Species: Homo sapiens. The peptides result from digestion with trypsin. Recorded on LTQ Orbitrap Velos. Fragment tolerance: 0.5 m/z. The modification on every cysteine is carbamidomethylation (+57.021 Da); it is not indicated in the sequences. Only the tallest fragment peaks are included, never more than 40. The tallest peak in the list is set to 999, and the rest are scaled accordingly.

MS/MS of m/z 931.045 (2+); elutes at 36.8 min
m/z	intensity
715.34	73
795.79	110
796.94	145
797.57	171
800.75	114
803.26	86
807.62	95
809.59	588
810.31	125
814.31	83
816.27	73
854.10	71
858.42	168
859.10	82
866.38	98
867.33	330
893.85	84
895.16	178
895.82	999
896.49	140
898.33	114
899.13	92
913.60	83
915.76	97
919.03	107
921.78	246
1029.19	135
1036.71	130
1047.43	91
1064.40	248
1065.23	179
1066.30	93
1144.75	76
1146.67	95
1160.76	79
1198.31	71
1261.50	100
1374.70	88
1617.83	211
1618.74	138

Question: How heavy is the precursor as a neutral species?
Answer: The calculation (m/z − 1.00728) × 2 returns 1860.075 Da.

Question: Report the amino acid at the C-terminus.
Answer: K (lysine).

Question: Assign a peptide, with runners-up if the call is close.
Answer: KQMVIDVLHPGKATVPK
Posterior probability: 0.99
Other contenders: n/a

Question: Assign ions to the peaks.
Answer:
1146.67: y11
1261.50: y12 +D
1374.70: y13 +I
867.33: y16²⁺ +QMV
715.34: b6
814.31: b7 +V
1064.40: b9 +LH
1617.83: b15
809.59: b15²⁺
1144.75: b10-NH3
1047.43: y10 or b9-NH3
921.78: prec-H2O²⁺
1065.23: b9 13C
1618.74: b15 13C

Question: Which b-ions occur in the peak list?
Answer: b6, b7, b9 and b15.